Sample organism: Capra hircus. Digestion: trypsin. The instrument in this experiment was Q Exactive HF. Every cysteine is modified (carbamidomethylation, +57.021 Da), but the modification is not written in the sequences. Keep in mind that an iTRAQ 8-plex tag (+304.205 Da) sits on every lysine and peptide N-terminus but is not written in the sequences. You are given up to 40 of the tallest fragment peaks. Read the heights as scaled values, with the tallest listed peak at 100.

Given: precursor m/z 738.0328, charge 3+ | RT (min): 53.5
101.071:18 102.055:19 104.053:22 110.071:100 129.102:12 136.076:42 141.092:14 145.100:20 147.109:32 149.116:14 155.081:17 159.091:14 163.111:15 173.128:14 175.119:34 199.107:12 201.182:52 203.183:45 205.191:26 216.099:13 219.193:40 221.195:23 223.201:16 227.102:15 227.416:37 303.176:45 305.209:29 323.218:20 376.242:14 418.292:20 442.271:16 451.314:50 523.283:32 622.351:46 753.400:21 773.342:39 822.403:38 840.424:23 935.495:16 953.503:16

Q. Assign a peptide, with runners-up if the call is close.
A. {"SMVMSLLSANTPEEDQR": "confident"}

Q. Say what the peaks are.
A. imm(Q) = 101.071 | imm(E) = 102.055 | imm(M) = 104.053 | y1 = 175.119 | y2 = 303.176 | tag ion = 305.209 | b2 = 523.283 | b3 = 622.351 | b4 = 753.400 | y6 = 773.342 | b5-H2O = 822.403 | b5 = 840.424 | b6-H2O = 935.495 | b6 = 953.503

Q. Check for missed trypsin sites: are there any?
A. There are none.

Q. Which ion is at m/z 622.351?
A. The signal at m/z 622.351 corresponds to b3, namely the first 3 residues (SMV), charge 1+.

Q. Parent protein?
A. Nonsense-mediated mRNA decay factor SMG9 (A0A8C2RE51), residues 218 to 234; number of other genes with the same peptide: 1.

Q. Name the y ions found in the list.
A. y1, y2 and y6.